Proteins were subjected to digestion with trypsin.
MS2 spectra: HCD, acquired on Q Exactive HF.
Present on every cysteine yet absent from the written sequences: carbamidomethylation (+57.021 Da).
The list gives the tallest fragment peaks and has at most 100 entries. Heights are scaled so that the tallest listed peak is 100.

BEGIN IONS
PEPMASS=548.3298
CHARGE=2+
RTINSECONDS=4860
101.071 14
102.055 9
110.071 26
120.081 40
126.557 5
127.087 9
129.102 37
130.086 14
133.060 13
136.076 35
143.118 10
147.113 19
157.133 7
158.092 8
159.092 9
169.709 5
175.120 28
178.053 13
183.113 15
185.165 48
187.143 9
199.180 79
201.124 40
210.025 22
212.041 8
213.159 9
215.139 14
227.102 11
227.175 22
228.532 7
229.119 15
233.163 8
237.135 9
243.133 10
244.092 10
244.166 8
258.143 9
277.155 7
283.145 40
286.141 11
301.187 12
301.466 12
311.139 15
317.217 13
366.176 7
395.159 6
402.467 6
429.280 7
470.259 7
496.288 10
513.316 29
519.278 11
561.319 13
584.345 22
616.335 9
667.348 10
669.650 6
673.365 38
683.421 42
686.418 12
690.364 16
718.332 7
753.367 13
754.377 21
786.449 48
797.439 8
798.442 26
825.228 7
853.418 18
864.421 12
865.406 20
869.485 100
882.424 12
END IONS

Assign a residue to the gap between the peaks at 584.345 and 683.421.
A difference of 99.076 is observed; it matches valine (V), residue mass 99.068.

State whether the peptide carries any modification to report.
No, there is none to report.

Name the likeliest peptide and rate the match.
LIADVAPGAIR (99%)

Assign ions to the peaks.
158.092: y1-NH3, 175.120: y1, 199.180: a2, 227.175: b2, 286.141: int ADV, 496.288: y5-NH3, 513.316: y5, 584.345: y6, 683.421: y7, 798.442: y8, 869.485: y9

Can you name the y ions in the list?
y1, y5, y6, y7, y8 and y9.

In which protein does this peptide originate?
Flap endonuclease 1 (FEN1, F1RKS3), residues 9 to 19.